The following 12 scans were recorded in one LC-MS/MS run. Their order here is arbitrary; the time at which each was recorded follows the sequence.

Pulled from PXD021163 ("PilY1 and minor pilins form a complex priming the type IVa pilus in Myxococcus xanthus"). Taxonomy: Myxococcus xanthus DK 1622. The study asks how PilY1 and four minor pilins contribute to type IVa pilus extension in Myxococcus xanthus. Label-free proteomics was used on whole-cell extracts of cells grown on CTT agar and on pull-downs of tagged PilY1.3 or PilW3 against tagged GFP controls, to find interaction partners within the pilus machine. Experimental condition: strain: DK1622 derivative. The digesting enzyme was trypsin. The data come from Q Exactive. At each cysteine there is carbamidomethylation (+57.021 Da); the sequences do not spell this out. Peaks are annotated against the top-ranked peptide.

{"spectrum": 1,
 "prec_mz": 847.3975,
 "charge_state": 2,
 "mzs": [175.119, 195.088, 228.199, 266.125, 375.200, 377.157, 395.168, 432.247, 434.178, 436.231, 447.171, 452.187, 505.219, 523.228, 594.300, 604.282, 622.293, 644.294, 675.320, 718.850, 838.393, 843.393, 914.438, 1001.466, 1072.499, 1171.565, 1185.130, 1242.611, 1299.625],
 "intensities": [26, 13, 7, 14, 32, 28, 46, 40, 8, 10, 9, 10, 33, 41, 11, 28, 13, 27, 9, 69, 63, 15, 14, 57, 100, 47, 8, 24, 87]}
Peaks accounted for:
- 175.119: y1 +R
- 375.200: y3 +AE
- 644.294: y6 +GPD
- 843.393: y8 +AQ
- 914.438: y9 +A
- 1001.466: y10 +S
- 1072.499: y11 +A
- 1171.565: y12 +V
- 1242.611: y13 +A
- 1299.625: y14 +G
- 718.850: y15^2+ +H
- 395.168: b3 +EQH
- 452.187: b4 +G
- 523.228: b5 +A
- 622.293: b6 +V
- 377.157: b3-H2O
- 434.178: b4-H2O
- 505.219: b5-H2O
- 604.282: b6-H2O
- 675.320: b7-H2O
- 594.300: a6
- 838.393: parent-H2O^2+
- 195.088: internal HG
- 266.125: internal QH
Putative peptide: EQHGAVASAAQGPDAER
Estimated probability: 99%
Other possibilities: n/a
Eluted at 12.0 min

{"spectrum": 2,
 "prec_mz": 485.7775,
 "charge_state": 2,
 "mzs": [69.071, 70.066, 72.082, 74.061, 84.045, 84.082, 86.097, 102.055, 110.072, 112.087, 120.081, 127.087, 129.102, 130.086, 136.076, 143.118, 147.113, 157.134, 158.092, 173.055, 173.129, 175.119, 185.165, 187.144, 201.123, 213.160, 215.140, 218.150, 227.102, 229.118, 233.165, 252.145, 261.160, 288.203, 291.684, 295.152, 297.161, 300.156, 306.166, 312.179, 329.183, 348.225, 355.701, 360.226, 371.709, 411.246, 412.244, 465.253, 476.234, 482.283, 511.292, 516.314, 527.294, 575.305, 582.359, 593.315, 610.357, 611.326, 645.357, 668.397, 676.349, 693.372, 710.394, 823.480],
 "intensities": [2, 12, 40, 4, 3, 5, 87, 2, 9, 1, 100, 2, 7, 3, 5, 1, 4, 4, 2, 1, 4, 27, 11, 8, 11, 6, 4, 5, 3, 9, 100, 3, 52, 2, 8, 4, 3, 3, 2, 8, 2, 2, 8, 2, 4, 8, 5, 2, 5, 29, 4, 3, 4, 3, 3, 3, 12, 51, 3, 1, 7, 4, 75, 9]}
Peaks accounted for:
- 175.119: y1 +R
- 312.179: y2 +H
- 411.246: y3 +V
- 482.283: y4 +A
- 611.326: y5 +E
- 306.166: y5^2+
- 710.394: y6 +V
- 355.701: y6^2+
- 823.480: y7 +L
- 412.244: y7^2+
- 261.160: b2 +FL
- 360.226: b3 +V
- 158.092: y1-NH3
- 295.152: y2-NH3
- 465.253: y4-NH3
- 593.315: y5-H2O
- 297.161: y5-H2O^2+
- 693.372: y6-NH3
- 233.165: a2
- 185.165: internal LV-CO
- 201.123: internal VE-CO
- 213.160: internal LV
- 229.118: internal VE
- 300.156: internal VEA
- 72.082: Imm-V
- 84.045: Imm-E-H2O
- 86.097: Imm-L/I
- 102.055: Imm-E
- 110.072: Imm-H
- 112.087: Imm-R-NH3
- 120.081: Imm-F
Putative peptide: FLVEAVHR
Estimated probability: 99%
Other possibilities: n/a
Eluted at 33.2 min

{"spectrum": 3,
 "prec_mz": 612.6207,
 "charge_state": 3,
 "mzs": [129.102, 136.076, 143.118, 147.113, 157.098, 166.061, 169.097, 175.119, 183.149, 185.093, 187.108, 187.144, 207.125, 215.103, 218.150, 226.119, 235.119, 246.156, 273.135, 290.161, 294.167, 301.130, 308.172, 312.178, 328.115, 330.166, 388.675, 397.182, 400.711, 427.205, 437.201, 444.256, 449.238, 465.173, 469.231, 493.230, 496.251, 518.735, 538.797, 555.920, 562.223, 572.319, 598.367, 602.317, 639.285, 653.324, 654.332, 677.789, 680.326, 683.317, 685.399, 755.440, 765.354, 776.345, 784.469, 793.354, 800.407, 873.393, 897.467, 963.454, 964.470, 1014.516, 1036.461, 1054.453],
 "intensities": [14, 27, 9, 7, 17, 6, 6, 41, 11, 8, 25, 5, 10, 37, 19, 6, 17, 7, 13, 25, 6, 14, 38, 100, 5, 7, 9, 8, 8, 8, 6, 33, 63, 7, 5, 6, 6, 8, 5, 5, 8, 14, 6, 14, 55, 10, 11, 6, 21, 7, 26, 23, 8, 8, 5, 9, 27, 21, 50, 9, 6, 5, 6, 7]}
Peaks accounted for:
- 175.119: y1 +R
- 312.178: y2 +H
- 427.205: y3 +D
- 639.285: y5 +PD
- 776.345: y6 +H
- 388.675: y6^2+
- 873.393: y7 +P
- 437.201: y7^2+
- 1036.461: y8 +Y
- 518.735: y8^2+
- 683.317: y11^2+ +TLD
- 555.920: y13^3+ +HY
- 308.172: b3 +GLH
- 963.454: b8
- 294.167: y2-H2O
- 290.161: b3-H2O
- 143.118: a2
- 328.115: internal PDD
- 330.166: internal TLD
- 465.173: internal HPDD
- 493.230: internal YTLD
- 562.223: internal PHPDD
- 136.076: Imm-Y
Putative peptide: GLHYTLDYPHPDDHR
Estimated probability: 99%
Other possibilities: n/a
Eluted at 37.8 min

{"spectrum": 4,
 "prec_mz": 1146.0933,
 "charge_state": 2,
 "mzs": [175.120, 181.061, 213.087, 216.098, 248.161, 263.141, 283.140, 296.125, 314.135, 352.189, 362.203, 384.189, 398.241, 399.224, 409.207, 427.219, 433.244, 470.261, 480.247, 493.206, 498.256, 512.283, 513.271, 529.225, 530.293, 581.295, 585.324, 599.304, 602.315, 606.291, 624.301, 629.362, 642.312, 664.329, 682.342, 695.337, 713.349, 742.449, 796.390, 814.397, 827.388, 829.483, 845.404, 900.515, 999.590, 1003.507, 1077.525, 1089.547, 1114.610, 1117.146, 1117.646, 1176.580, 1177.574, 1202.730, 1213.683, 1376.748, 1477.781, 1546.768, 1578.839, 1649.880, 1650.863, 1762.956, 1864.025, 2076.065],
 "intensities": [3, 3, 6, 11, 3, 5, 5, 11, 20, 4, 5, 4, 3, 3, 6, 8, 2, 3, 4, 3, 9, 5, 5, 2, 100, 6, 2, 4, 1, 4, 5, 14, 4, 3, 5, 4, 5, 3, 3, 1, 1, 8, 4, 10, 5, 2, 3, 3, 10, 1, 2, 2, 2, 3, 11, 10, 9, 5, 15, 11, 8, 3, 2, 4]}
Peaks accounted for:
- 248.161: y2 +TK
- 362.203: y3 +N
- 433.244: y4 +A
- 530.293: y5 +P
- 629.362: y6 +V
- 742.449: y7 +L
- 829.483: y8 +S
- 900.515: y9 +A
- 999.590: y10 +V
- 1114.610: y11 +D
- 1213.683: y12 +V
- 1376.748: y13 +Y
- 1477.781: y14 +T
- 1578.839: y15 +T
- 1649.880: y16 +A
- 1762.956: y17 +L
- 1864.025: y18 +T
- 2076.065: y20 +PD
- 216.098: b2 +SQ
- 529.225: b5 +PDT
- 642.312: b6 +L
- 713.349: b7 +A
- 814.397: b8 +T
- 1177.574: b11 +TYV
- 512.283: y5-H2O
- 513.271: y5-NH3
- 296.125: b3-NH3
- 624.301: b6-H2O
- 695.337: b7-H2O
- 796.390: b8-H2O
- 213.087: internal PD
- 263.141: internal YV
- 283.140: internal PAN
- 314.135: internal PDT
- 384.189: internal PANT
- 427.219: internal PDTL
- 498.256: internal PDTLA
- 599.304: internal PDTLAT
Putative peptide: SQPDTLATTYVDVASLVPANTK
Estimated probability: 99%
Other possibilities: n/a
Eluted at 89.6 min

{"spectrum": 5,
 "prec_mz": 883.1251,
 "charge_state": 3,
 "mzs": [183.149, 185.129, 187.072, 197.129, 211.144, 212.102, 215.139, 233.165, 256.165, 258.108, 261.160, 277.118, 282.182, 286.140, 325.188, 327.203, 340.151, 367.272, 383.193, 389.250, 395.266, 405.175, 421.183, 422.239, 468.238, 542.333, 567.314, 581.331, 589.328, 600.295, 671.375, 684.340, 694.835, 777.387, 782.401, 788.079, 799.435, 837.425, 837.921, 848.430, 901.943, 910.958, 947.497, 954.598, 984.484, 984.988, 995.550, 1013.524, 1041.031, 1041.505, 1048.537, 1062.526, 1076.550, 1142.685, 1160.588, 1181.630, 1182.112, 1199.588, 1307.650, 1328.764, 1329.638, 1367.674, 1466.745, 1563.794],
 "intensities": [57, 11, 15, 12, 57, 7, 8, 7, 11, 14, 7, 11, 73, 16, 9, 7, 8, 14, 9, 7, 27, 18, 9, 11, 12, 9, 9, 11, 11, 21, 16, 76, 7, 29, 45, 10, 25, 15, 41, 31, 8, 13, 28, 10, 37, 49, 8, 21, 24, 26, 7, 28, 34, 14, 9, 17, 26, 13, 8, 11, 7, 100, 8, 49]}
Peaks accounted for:
- 389.250: y3 +LTR
- 589.328: y5 +AE
- 777.387: y7 +GM
- 848.430: y8 +A
- 947.497: y9 +V
- 1062.526: y10 +D
- 1199.588: y11 +H
- 600.295: y11^2+
- 1367.674: y13 +PA
- 684.340: y13^2+
- 1466.745: y14 +V
- 1563.794: y15 +P
- 782.401: y15^2+
- 910.958: y17^2+ +EQ
- 984.484: y18^2+ +F
- 1041.031: y19^2+ +L
- 1076.550: y20^2+ +A
- 788.079: y22^3+ +PL
- 187.072: b2 +AD
- 286.140: b3 +V
- 383.193: b4 +P
- 567.314: b6 +LA
- 1181.630: b11
- 837.425: y16-H2O^2+
- 837.921: y16-NH3^2+
- 901.943: y17-H2O^2+
- 183.149: internal PL-CO
- 185.129: internal LA
- 197.129: internal VP
- 211.144: internal PL
- 215.139: internal LT
- 233.165: internal LF-CO
- 258.108: internal EQ
- 261.160: internal LF
- 277.118: internal FE
- 282.182: internal PLA
- 325.188: internal QPV
- 395.266: internal PLAL
- 405.175: internal FEQ
- 421.183: internal PAHD
- 422.239: internal QPVP
- 542.333: internal PLALF
- 671.375: internal PLALFE
- 984.988: y18^2+ 13C
Putative peptide: ADVPLALFEQPVPAHDVAGMAELTR
Estimated probability: 99%
Other possibilities: n/a
Eluted at 96.7 min

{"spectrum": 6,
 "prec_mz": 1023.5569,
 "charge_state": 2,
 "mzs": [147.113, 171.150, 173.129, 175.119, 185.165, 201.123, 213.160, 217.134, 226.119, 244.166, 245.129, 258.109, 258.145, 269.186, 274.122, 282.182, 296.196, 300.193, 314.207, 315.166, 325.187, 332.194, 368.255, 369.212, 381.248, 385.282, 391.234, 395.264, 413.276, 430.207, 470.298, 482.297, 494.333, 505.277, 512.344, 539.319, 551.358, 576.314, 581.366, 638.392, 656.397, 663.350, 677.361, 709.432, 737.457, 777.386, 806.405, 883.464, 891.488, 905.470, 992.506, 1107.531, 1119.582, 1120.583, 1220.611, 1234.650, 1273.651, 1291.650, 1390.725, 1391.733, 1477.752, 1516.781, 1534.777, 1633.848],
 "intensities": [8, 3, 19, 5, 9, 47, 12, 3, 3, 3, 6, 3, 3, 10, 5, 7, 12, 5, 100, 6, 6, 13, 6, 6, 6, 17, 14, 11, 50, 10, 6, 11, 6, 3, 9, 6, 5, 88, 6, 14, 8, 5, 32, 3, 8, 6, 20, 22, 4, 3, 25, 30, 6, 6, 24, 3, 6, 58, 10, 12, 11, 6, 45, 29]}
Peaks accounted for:
- 147.113: y1 +K
- 332.194: y3 +GQ
- 576.314: y5 +PF
- 677.361: y6 +T
- 806.405: y7 +E
- 905.470: y8 +V
- 992.506: y9 +S
- 1107.531: y10 +D
- 1220.611: y11 +L
- 1291.650: y12 +A
- 1390.725: y13 +V
- 1477.752: y14 +S
- 1534.777: y15 +G
- 1633.848: y16 +V
- 201.123: b2 +SL
- 314.207: b3 +L
- 413.276: b4 +V
- 512.344: b5 +V
- 656.397: b7 +GS
- 258.145: y2-NH3
- 315.166: y3-NH3
- 1273.651: y12-H2O
- 296.196: b3-H2O
- 395.264: b4-H2O
- 494.333: b5-H2O
- 551.358: b6-H2O
- 638.392: b7-H2O
- 737.457: b8-H2O
- 173.129: a2
- 385.282: a4
- 185.165: internal LV-CO
- 213.160: internal LV
- 217.134: internal PF-CO
- 245.129: internal PF
- 430.207: internal PFGQ
- 1391.733: y13 13C
Putative peptide: SLLVVGSVALDSVETPFGQK
Estimated probability: 99%
Other possibilities: n/a
Likely also present: FGGSIEAMQSIQAQEQELTQLNASNPFK [z=3] - y3 391.234, y4 505.277, y6 663.350, y7 777.386, y10 1119.582
Eluted at 100.1 min

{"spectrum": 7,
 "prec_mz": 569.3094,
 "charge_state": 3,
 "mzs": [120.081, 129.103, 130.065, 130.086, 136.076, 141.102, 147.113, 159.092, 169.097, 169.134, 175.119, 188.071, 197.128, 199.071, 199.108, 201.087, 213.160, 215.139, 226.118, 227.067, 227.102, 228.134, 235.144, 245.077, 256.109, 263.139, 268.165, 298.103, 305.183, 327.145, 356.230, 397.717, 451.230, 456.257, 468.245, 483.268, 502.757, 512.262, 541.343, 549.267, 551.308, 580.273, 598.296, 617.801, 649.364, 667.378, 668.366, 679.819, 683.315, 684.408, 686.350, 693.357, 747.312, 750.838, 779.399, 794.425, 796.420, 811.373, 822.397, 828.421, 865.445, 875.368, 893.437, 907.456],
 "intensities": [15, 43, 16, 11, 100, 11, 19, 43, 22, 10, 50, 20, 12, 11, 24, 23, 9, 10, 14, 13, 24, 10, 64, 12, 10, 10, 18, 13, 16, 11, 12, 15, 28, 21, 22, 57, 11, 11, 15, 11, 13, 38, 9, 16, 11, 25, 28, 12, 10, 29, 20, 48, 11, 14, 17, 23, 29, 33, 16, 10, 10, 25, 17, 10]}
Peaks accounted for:
- 147.113: y1 +K
- 305.183: y3 +SA
- 468.245: y4 +Y
- 668.366: y6 +TV
- 796.420: y7 +Q
- 356.230: b3 +KNI
- 684.408: b6 +ITN
- 129.103: y1-H2O
- 130.086: y1-NH3
- 779.399: y7-NH3
- 907.456: y8-H2O
- 502.757: y9-H2O^2+
- 226.118: b2-NH3
- 667.378: b6-NH3
- 136.076: Imm-Y
Putative peptide: KNIITNPEQTVYSAK
Estimated probability: 99%
Other possibilities: n/a
Eluted at 37.4 min

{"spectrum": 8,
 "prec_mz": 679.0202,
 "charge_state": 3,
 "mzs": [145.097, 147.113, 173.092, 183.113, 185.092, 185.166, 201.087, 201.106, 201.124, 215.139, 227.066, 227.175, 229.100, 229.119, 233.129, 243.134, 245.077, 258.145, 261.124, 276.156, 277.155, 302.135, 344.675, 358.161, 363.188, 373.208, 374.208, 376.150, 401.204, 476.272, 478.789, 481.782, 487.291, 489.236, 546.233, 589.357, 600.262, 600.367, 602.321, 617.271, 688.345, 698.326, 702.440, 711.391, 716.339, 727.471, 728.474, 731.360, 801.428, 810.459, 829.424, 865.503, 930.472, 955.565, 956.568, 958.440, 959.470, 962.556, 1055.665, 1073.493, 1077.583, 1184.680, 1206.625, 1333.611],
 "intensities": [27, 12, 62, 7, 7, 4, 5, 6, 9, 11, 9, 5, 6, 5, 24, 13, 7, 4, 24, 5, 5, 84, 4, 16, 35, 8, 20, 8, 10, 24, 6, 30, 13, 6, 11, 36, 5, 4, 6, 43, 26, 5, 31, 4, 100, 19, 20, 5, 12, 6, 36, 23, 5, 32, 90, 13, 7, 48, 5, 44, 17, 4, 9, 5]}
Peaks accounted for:
- 147.113: y1 +K
- 276.156: y2 +E
- 363.188: y3 +S
- 476.272: y4 +I
- 589.357: y5 +L
- 702.440: y6 +I
- 865.503: y7 +Y
- 962.556: y8 +P
- 481.782: y8^2+
- 1077.583: y9 +D
- 1206.625: y10 +E
- 546.233: b4
- 617.271: b5 +A
- 716.339: b6 +V
- 829.424: b7 +L
- 1073.493: b9 +ED
- 1333.611: b11 +PY
- 258.145: y2-H2O
- 173.092: y3-H2O^2+
- 698.326: b6-H2O
- 688.345: a6
- 801.428: a7
- 183.113: internal IS-H2O
- 201.087: internal EA
- 201.124: internal IS
- 215.139: internal LE-CO
- 227.066: internal ED-H2O
- 227.175: internal IL
- 233.129: internal PY-CO
- 243.134: internal LE
- 245.077: internal ED
- 261.124: internal PY
- 277.155: internal YI
- 358.161: internal LED
- 374.208: internal PYI
- 376.150: internal DPY
- 487.291: internal PYIL
- 489.236: internal DPYI
Putative peptide: ERMEAVLEDPYILISEK
Estimated probability: 99%
Other possibilities: n/a
Eluted at 86.3 min

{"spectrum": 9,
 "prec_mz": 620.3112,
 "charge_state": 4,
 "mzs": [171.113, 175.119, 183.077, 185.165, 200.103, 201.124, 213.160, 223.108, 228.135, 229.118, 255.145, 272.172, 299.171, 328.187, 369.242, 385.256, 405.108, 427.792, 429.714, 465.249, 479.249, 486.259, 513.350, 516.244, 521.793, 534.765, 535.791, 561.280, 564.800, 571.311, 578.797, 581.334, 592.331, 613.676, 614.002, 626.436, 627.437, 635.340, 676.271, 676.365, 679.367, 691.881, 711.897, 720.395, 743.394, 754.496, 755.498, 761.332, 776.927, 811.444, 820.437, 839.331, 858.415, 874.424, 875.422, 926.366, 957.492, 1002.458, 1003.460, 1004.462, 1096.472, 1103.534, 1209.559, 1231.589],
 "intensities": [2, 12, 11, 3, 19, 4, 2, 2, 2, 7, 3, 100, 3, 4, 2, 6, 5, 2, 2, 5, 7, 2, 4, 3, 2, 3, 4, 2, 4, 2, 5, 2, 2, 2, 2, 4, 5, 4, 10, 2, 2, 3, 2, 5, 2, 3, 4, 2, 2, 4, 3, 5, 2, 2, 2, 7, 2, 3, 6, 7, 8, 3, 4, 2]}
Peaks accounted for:
- 175.119: y1 +R
- 272.172: y2 +P
- 516.244: y4 +ED
- 676.271: y5 +C
- 839.331: y6 +Y
- 926.366: y7 +S
- 1096.472: y9 +GL
- 1209.559: y10 +L
- 858.415: y15^2+
- 200.103: b2 +AQ
- 299.171: b3 +V
- 578.797: b11^2+
- 635.340: b12^2+ +L
- 691.881: b13^2+ +L
- 720.395: b14^2+ +G
- 776.927: b15^2+ +L
- 255.145: y2-NH3
- 183.077: b2-NH3
- 811.444: b16-H2O^2+
- 171.113: internal LG
- 201.124: internal LS
- 228.135: internal QV
- 229.118: internal VE
- 328.187: internal VEV
- 405.108: internal CED
- 465.249: internal EVVH
Putative peptide: AQVEVVHQAGHLLGLSYCEDPR
Estimated probability: 99%
Other possibilities: n/a
Eluted at 60.1 min

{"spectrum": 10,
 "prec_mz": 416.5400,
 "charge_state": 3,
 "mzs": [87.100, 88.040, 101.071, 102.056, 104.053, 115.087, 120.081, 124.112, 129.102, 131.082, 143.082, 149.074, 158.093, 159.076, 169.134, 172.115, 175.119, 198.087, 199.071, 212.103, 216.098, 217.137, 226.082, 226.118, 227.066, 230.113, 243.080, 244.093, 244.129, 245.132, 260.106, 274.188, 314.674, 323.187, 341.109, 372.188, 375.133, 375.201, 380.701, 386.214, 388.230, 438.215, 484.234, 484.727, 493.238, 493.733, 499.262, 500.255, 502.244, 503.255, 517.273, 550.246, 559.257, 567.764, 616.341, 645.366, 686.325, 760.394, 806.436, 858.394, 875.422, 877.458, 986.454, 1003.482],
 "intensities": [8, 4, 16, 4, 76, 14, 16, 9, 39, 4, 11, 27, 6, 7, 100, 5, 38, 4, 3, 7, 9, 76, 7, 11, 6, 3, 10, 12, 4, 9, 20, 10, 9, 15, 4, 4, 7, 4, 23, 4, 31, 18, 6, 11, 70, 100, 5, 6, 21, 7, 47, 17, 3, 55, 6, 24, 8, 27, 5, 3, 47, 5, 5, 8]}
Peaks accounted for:
- 175.119: y1 +R
- 274.188: y2 +V
- 388.230: y3 +N
- 517.273: y4 +E
- 645.366: y5 +K
- 323.187: y5^2+
- 760.394: y6 +D
- 380.701: y6^2+
- 875.422: y7 +D
- 438.215: y7^2+
- 1003.482: y8 +Q
- 502.244: y8^2+
- 567.764: y9^2+ +M
- 245.132: b2 +IM
- 158.093: y1-NH3
- 499.262: y4-H2O
- 314.674: y5-NH3^2+
- 372.188: y6-NH3^2+
- 858.394: y7-NH3
- 986.454: y8-NH3
- 493.238: y8-H2O^2+
- 493.733: y8-NH3^2+
- 559.257: y9-NH3^2+
- 217.137: a2
- 216.098: internal QD-CO
- 244.093: internal QD
- 244.129: internal DK
- 260.106: internal MQ
- 375.133: internal MQD
- 88.040: Imm-D
- 101.071: Imm-Q
- 102.056: Imm-E
- 104.053: Imm-M
Putative peptide: IMQDDKENVR
Estimated probability: 99%
Other possibilities: n/a
Eluted at 9.4 min

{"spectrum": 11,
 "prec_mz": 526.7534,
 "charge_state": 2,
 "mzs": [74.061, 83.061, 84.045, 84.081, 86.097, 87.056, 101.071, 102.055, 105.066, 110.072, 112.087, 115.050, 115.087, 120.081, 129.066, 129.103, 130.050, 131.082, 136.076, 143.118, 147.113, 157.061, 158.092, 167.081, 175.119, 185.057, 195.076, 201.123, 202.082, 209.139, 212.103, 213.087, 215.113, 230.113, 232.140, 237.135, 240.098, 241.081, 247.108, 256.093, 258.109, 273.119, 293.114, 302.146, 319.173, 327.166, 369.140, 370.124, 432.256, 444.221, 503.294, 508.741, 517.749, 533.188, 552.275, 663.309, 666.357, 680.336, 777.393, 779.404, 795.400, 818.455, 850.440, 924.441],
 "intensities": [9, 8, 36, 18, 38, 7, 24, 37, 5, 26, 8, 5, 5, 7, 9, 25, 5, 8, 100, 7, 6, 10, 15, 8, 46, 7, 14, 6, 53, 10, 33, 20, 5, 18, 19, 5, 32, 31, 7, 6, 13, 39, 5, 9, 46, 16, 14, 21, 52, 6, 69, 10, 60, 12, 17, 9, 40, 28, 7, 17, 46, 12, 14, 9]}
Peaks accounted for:
- 175.119: y1 +R
- 232.140: y2 +G
- 319.173: y3 +S
- 432.256: y4 +L
- 503.294: y5 +A
- 666.357: y6 +Y
- 795.400: y7 +E
- 924.441: y8 +E
- 258.109: b2 +QE
- 158.092: y1-NH3
- 215.113: y2-NH3
- 302.146: y3-NH3
- 777.393: y7-H2O
- 240.098: b2-H2O
- 241.081: b2-NH3
- 369.140: b3-H2O
- 370.124: b3-NH3
- 533.188: b4-NH3
- 101.071: a1
- 230.113: a2
- 517.749: parent-H2O^2+
- 201.123: internal LS
- 293.114: internal EY
- 84.045: Imm-E-H2O
- 86.097: Imm-L/I
- 102.055: Imm-E
- 112.087: Imm-R-NH3
- 136.076: Imm-Y
Putative peptide: QEEYALSGR
Estimated probability: 99%
Other possibilities: n/a
Eluted at 20.6 min

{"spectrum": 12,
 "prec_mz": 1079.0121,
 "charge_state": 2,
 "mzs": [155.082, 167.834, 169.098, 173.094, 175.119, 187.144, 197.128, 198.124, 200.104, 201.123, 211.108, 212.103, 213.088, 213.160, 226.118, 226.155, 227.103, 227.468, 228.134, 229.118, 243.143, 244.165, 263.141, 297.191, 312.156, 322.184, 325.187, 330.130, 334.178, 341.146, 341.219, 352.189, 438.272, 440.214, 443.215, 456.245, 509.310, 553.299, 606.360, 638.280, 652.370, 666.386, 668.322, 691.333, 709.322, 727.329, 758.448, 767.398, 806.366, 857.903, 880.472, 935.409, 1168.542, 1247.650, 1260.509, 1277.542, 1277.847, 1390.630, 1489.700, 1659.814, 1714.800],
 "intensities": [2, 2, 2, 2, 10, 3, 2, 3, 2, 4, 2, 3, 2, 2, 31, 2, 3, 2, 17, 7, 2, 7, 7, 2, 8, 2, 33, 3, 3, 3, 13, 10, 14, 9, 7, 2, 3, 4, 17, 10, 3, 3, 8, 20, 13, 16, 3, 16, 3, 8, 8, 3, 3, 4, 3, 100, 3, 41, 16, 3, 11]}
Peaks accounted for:
- 175.119: y1 +R
- 691.333: y5
- 806.366: y6 +D
- 935.409: y7 +E
- 1277.542: y10 +PNM
- 1390.630: y11 +L
- 1489.700: y12 +V
- 1714.800: y14 +PQ
- 857.903: y14^2+
- 229.118: b2 +LD
- 443.215: b4 +VD
- 668.322: b6 +PQ
- 767.398: b7 +V
- 880.472: b8 +L
- 1260.509: y10-NH3
- 211.108: b2-H2O
- 201.123: a2
- 198.124: internal PQ-CO
- 212.103: internal PN
- 213.088: internal DP
- 213.160: internal VL
- 226.118: internal PQ
- 228.134: internal QV
- 312.156: internal VDP
- 325.187: internal PQV
- 330.130: internal DVD
- 341.146: internal DPQ
- 341.219: internal QVL
- 438.272: internal PQVL
- 440.214: internal VDPQ
Putative peptide: LDVDPQVLPNMEDWACVR
Estimated probability: 99%
Other possibilities: n/a
Eluted at 93.7 min